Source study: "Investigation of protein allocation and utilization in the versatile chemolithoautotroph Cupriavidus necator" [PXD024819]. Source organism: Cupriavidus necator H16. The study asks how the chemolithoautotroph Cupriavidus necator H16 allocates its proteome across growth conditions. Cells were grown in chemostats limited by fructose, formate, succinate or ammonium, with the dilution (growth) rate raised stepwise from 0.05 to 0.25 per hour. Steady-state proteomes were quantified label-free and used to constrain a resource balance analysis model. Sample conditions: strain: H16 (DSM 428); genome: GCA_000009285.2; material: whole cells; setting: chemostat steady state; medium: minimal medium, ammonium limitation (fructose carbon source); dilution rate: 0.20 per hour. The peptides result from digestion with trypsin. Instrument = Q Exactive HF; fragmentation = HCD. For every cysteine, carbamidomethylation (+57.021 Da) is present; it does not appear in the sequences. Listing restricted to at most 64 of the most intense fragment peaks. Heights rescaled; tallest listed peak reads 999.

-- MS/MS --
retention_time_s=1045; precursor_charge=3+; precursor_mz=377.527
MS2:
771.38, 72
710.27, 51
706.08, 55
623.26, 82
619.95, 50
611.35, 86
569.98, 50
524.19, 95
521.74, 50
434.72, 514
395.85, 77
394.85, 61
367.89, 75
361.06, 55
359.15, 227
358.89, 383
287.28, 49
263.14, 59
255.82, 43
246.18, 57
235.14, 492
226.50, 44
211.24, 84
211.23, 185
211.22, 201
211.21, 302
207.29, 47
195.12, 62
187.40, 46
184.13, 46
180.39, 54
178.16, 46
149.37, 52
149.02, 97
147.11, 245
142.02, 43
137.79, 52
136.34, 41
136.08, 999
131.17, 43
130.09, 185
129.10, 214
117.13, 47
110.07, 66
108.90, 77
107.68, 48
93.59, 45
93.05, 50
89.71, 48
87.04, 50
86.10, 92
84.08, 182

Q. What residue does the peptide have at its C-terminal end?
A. It is lysine (K).

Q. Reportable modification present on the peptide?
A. No modifications to list.

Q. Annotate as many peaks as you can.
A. 147.11 is y1 +K | 246.18 is y2 +V | 611.35 is y5 +HEV | 771.38 is y6 +C | 434.72 is y7 2+ +P | 263.14 is b2 +VY | 129.10 is y1-H2O | 130.09 is y1-NH3 | 235.14 is a2 | 524.19 is int PCHE | 623.26 is int PCHEV | 84.08 is imm. K-NH3 | 110.07 is imm. H | 136.08 is imm. Y

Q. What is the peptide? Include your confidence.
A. {"VYPCHEVVK": 0.99}

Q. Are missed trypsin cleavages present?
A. It has none.

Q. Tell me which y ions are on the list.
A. y1, y2, y5, y6 and y7.